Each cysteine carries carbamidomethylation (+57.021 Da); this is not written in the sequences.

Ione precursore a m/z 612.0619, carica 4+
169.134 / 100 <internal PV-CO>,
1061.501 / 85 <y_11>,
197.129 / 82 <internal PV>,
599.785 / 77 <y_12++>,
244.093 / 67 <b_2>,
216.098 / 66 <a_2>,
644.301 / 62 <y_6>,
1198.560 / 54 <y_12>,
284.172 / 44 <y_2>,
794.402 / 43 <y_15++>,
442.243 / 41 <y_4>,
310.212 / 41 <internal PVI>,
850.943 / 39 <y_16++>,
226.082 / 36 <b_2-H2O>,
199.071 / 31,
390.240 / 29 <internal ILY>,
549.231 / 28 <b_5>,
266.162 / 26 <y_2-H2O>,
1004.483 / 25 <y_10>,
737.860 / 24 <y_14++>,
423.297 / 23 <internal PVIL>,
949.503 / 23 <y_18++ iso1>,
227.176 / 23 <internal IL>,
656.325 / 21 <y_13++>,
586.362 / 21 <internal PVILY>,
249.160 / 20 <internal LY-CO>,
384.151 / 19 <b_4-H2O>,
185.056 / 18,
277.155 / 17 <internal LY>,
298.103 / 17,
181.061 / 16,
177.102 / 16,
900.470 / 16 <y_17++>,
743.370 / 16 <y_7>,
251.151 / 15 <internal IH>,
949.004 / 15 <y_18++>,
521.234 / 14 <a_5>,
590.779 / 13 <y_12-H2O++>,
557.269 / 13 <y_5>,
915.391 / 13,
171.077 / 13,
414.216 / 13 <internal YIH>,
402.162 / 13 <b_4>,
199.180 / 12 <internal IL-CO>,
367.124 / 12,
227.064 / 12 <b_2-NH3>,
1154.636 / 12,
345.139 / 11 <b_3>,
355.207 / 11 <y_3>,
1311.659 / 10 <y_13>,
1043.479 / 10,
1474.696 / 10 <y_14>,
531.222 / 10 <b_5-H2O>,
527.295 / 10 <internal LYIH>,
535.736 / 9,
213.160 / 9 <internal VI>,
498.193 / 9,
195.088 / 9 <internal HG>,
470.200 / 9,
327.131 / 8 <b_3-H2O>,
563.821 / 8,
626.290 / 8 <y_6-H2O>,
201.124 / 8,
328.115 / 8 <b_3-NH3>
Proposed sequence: NETGFPVILYIHGGGFVSDSAHK (0.99)
PTMs: none | Molecular formula: C112H165N29O33 | Theoretical neutral mass: 2444.2125 Da | Matched intensity: 87% | Cleavages seen: 18 of 22 | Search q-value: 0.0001 | Neutral mass: 2444.218 Da | Residues the ladder does not order: N1-E2, G14-F16, H22-K23

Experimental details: Species listed for the study: Caenorhabditis elegans and Homo sapiens. enzyme=trypsin. The instrument in this experiment was Q Exactive HF; ions were fragmented by HCD.